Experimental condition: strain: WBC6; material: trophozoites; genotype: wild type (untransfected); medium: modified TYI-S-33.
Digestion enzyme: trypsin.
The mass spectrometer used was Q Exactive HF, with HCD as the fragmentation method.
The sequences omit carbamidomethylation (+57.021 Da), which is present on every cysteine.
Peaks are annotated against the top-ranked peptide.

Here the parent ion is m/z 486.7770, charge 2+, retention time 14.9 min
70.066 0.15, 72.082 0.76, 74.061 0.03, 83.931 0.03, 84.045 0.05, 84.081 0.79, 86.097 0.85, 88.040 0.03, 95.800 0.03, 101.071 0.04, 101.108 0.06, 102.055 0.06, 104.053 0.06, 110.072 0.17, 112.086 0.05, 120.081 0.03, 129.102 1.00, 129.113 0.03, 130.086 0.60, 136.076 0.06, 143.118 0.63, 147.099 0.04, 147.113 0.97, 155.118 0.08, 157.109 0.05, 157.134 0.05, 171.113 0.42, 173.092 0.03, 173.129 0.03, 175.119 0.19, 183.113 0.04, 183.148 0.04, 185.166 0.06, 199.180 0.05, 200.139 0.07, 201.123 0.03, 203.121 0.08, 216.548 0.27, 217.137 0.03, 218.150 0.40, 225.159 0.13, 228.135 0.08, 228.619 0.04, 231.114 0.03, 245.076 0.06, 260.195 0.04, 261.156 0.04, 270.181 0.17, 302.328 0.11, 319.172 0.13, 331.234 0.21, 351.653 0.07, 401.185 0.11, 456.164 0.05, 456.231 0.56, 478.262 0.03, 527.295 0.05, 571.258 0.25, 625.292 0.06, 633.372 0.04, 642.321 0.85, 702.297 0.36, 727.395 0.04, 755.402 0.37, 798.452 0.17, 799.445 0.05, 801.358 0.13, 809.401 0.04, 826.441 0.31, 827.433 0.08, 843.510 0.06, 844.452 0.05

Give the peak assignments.
84.045 Imm-E-H2O, 84.081 Imm-K-NH3, 86.097 Imm-L/I, 88.040 Imm-D, 101.071 Imm-Q, 101.108 Imm-K, 102.055 Imm-E, 112.086 Imm-R-NH3, 129.102 y1-H2O, 129.113 a1, 130.086 y1-NH3, 147.113 y1, 200.139 y2-H2O, 201.123 y2-NH3, 218.150 y2, 331.234 y3, 478.262 prec-NH3 2+, 527.295 b4, 625.292 b5-NH3, 642.321 b5, 755.402 b6, 798.452 a7, 826.441 b7

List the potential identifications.
* RLQEDLAK (prob. 0.95)

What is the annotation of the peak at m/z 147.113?
Ion: y1. m/z: 147.113. Corresponds to the last residue (K), charge 1+.

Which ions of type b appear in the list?
b4, b5, b6 and b7.

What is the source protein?
Protein 21.1 (QR46_2722, A0A132NT97), residues 563 to 570.

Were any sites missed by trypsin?
Missed cleavages: 1; C-terminal to R1.